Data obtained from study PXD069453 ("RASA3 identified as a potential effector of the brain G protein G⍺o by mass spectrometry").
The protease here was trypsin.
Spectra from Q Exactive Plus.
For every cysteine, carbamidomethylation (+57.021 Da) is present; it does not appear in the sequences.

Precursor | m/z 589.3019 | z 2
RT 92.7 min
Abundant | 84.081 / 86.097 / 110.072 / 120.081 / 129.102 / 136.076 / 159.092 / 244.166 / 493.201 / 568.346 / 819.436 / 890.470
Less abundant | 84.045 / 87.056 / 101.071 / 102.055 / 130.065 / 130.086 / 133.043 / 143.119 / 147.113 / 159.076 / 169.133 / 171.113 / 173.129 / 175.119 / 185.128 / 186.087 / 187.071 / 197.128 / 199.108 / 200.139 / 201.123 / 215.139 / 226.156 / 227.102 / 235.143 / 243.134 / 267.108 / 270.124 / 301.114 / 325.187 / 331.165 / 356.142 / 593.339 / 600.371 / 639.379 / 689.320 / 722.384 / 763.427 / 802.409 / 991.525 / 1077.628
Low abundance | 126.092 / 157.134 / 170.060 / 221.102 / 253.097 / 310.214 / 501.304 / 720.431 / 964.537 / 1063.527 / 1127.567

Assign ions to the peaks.
y1+ +R 175.119; y5+ 593.339; y6+ +E 722.384; y7+ +P 819.436; y8+ +A 890.470; y9+ +T 991.525; y7-NH3+ 802.409; b2-H2O+ 270.124; Imm-E-H2O 84.045; Imm-L/I 86.097; Imm-E 102.055; Imm-Y 136.076; Imm-W 159.092

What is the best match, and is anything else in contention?
WTAPEAIAYR
Match probability: 99%
Close rivals: none

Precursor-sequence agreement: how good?
That is an error of -3.0 ppm, since the calculated m/z is 589.3037.

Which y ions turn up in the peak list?
y1, y5, y6, y7, y8 and y9.

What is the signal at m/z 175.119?
m/z 175.119 is due to y1+, that is, the last residue (R), charge 1+.

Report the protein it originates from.
Ephrin type-A receptor 6 (Epha6, Q62413), residues 841 to 850; the same sequence is also encoded elsewhere (other genes: 3).